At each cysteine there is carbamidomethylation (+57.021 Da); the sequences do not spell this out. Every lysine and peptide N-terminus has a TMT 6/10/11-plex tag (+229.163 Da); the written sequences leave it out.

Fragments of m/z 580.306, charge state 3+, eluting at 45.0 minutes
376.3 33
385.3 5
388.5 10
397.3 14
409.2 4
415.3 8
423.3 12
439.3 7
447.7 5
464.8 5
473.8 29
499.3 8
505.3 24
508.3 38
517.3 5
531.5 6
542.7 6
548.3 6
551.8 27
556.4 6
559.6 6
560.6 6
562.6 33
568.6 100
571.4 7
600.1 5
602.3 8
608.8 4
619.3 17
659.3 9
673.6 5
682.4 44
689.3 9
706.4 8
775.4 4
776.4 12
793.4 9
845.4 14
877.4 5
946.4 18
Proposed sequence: TVNDWTSSNEK - 0.99
Formula: C69[13C]8H121N17[15N]2O26
Calculated mass: 1737.8939 Da
Matched intensity: 61%
Bond coverage: 7 of 10
Source protein: Pericentrin (PCNT, O95613)
Position in protein: 3000-3010
Taxon: Homo sapiens
Stretches of unproven order: T1-D4
Fragment assignments: y_1 (376.3); y_5^2 (397.3); b_5^2 (423.3); y_6^2 (447.7); b_6-18^2 (464.8); b_6^2 (473.8); y_2 (505.3); b_7-18^2 (508.3); b_7^2 (517.3); b_8-18^2 (551.8); y_3-17 (602.3); b_9-18^2 (608.8); y_3 (619.3); b_4 (659.3); b_10^2 (682.4); y_4-17 (689.3); y_4 (706.4); y_5-18 (775.4); y_5-17 (776.4); y_5 (793.4); b_5 (845.4); y_6-17 (877.4); b_6 (946.4)

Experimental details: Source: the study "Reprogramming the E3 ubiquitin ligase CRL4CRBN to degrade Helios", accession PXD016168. Organism of origin: Homo sapiens. Sample details: run type: fraction series; strain: Jurkat; material: cells; health: T-cell acute lymphoblastic leukemia cell line; time: 4 hours; tmt channels: vehicle (DMSO) x3, ALV1 1 µM, ALV2 1 µM; fraction: 2. Proteolytic enzyme: trypsin. Instrument: Orbitrap Fusion Lumos (fragmentation by CID). Fragment masses are of low resolution, good to about 0.5 m/z.